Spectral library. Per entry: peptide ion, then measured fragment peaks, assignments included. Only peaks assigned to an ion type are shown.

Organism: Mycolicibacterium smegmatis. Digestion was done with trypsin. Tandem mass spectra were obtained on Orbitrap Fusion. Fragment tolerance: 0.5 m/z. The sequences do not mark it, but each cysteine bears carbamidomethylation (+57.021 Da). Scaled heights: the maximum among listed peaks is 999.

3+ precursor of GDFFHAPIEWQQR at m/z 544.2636
145.08:215 <a2>
157.06:228 <y1-H2O>
159.04:951 <W immonium>
173.02:364 <b2>
175.12:418 <y1>
285.09:331 <y2-H2O>
303.14:479 <y2>
320.10:246 <b3>
431.18:630 <y3>
604.25:207 <b5>
617.28:999 <y4>
618.25:503 <y4 13C>
675.26:917 <b6>
676.21:313 <b6 13C>
746.31:646 <y5>
747.38:259 <y5 13C>
772.34:182 <b7>
859.37:208 <y6>
956.53:444 <y7>
957.51:189 <y7 13C>
How sure: 99%